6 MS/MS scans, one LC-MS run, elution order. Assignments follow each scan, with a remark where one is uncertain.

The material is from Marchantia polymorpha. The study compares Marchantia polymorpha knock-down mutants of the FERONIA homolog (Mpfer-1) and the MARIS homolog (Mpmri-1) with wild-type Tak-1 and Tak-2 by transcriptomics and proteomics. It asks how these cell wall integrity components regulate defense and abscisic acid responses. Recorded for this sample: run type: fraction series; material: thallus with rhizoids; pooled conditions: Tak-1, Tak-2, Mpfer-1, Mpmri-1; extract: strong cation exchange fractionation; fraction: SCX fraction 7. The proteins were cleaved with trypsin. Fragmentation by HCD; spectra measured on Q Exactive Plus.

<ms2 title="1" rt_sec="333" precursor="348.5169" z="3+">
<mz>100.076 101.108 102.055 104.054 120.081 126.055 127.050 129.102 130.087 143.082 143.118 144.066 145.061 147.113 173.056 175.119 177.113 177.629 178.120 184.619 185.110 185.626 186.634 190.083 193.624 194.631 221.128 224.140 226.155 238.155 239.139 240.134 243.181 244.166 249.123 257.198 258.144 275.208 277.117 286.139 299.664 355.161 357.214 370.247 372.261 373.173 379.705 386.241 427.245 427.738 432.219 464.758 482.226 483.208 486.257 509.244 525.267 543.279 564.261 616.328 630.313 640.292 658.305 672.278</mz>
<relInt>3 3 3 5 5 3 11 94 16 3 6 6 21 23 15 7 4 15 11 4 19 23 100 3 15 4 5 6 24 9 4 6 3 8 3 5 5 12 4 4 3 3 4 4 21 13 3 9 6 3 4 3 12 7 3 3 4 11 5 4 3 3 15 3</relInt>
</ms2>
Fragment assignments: nothing assigned
Top hit: none found

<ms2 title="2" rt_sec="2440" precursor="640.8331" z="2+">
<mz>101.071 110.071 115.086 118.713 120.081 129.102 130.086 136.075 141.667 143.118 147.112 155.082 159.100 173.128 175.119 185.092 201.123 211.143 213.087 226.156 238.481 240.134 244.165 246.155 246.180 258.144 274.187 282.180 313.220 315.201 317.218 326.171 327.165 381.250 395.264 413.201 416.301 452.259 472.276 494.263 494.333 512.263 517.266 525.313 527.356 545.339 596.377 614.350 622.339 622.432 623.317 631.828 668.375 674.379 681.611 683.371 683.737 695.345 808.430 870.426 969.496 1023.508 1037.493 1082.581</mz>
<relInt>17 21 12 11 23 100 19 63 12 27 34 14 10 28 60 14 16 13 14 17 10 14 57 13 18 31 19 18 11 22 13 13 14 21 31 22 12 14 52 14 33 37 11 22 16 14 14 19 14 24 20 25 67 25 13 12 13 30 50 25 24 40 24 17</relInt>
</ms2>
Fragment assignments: 147.112 (y1) | 244.165 (y2) | 315.201 (y3) | 452.259 (y4) | 695.345 (y6) | 808.430 (y7) | 1023.508 (y9) | 512.263 (y9(2+)) | 258.144 (b3) | 1037.493 (b10) | 129.102 (y1-H2O) | 130.086 (y1-NH3) | 226.156 (y2-H2O) | 240.134 (b3-H2O) | 327.165 (b4-H2O) | 631.828 (precursor-H2O(2+)) | 101.071 (immonium Q) | 110.071 (immonium H)
Top hit: SGLSQLQDHAPK (confident)
Molecular formula: C54H89N17O19
Share of listed intensity explained: 37%
Bonds covered: 7 of 11
Protein's organism: Marchantia polymorpha

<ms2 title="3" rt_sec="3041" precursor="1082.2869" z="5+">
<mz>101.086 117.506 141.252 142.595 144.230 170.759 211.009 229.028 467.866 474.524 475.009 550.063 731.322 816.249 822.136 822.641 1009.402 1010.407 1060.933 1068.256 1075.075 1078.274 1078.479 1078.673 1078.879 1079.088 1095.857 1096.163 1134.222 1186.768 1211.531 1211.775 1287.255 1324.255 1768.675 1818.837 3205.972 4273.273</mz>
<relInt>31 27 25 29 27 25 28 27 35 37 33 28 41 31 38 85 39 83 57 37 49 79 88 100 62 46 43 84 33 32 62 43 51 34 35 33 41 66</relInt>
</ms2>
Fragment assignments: nothing assigned
Top hit: no confident match

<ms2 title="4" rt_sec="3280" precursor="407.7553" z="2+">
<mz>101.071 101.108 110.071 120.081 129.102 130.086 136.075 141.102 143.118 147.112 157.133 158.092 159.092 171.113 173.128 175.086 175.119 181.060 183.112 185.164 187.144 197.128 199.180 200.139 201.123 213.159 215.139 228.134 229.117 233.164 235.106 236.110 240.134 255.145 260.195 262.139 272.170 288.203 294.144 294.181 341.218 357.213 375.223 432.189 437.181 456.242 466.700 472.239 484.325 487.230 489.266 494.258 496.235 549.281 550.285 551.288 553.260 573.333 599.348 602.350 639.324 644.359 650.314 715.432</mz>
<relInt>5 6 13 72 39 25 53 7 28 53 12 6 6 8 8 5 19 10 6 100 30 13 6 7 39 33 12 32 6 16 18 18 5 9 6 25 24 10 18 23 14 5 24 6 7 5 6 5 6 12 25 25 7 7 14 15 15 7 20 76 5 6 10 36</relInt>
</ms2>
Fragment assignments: 147.112 (y1) | 262.139 (y2) | 375.223 (y3) | 489.266 (y4) | 602.350 (y5) | 715.432 (y6) | 213.159 (b2) | 129.102 (y1-H2O) | 130.086 (y1-NH3) | 357.213 (y3-H2O) | 472.239 (y4-NH3) | 185.164 (a2) | 341.218 (int(LLN)) | 456.242 (int(LNLD)) | 101.108 (immonium K)
Top hit: VLLNLDK (probable)
Molecular formula: C37H67N9O11
Share of listed intensity explained: 40%
Bonds covered: 6 of 6
Protein's organism: Marchantia polymorpha

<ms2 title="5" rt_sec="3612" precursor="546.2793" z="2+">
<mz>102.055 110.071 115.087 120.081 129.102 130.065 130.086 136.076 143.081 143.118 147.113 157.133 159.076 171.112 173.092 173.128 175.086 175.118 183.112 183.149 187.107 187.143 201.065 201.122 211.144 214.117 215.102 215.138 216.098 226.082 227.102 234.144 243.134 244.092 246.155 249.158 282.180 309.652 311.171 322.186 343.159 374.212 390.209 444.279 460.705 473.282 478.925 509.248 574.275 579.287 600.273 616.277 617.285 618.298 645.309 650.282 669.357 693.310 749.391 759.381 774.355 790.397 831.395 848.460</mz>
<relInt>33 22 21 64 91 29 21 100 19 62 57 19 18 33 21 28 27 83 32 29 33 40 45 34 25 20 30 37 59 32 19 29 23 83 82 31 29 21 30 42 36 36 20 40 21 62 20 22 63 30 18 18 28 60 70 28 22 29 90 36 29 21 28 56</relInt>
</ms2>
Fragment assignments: 175.118 (y1) | 246.155 (y2) | 579.287 (y5) | 749.391 (y7) | 848.460 (y8) | 244.092 (b2) | 343.159 (b3) | 226.082 (b2-H2O) | 216.098 (a2) | 102.055 (immonium E) | 120.081 (immonium F)
Top hit: NEVGLAFDAR (likely)

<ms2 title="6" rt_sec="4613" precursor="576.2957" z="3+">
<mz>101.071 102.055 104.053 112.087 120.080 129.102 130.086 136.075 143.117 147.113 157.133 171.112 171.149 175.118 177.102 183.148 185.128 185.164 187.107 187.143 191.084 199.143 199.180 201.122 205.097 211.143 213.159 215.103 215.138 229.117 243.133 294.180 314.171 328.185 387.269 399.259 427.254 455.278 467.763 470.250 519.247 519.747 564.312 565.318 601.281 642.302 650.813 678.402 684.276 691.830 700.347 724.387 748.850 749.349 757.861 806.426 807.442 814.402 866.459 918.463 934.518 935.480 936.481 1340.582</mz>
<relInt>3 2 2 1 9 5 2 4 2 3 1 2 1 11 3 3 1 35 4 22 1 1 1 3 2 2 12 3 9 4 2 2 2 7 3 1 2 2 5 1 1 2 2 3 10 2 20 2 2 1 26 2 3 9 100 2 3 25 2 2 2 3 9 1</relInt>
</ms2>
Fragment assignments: 147.113 (y1) | 700.347 (y12(2+)) | 757.861 (y13(2+)) | 213.159 (b2) | 328.185 (b3) | 814.402 (b7) | 129.102 (y1-H2O) | 130.086 (y1-NH3) | 691.830 (y12-NH3(2+)) | 748.850 (y13-H2O(2+)) | 749.349 (y13-NH3(2+)) | 185.164 (a2) | 201.122 (int(ID-CO)) | 229.117 (int(ID)) | 101.071 (immonium Q) | 104.053 (immonium M)
Top hit: VIDNMLQHLKDASDK (unlikely)